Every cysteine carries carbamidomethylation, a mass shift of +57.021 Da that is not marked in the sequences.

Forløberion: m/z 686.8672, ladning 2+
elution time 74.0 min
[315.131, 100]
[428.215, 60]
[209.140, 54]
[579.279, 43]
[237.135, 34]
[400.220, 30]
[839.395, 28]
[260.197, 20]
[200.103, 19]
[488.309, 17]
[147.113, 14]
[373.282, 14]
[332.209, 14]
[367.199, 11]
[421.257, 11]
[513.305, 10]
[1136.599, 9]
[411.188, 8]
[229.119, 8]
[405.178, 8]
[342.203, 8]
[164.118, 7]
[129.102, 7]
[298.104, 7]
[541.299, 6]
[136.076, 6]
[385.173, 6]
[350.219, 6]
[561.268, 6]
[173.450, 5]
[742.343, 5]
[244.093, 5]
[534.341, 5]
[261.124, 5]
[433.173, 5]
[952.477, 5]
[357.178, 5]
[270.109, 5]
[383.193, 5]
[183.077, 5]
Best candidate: HVIALPYPDGYK (high)
Modified residues: none | Monoisotopic mass: 1371.7187 Da | Share of listed intensity explained: 43% | Backbone bonds with an ion: 8 of 11 | From protein: UDP-3-O-acyl-N-acetylglucosamine deacetylase (lpxC, D5RAK2) | Species: Fusobacterium nucleatum
Peak labels:
147.113 → y1
367.199 → y3
579.279 → y5
742.343 → y6
839.395 → y7
952.477 → y8
1136.599 → y10
237.135 → b2
350.219 → b3
421.257 → b4
534.341 → b5
129.102 → y1-H2O
561.268 → y5-H2O
332.209 → b3-H2O
209.140 → a2
261.124 → PY internal
270.109 → PDG internal
433.173 → YPDG internal
136.076 → imm Y

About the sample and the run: Sample: Fusobacterium nucleatum subsp. nucleatum ATCC 23726. Gel band excision with in-gel trypsin digestion, or reduction/alkylation, acetone precipitation, Lys-C/trypsin digestion of total protein; nanoLC-MS/MS on Orbitrap Fusion ETD with EASY-nLC 1000; MaxQuant label-free quantification. Sample details: strain: ATCC 23726; material: cells; genome: NZ_CP028109.1. enzyme=trypsin. Run on Orbitrap Fusion, fragmented with HCD.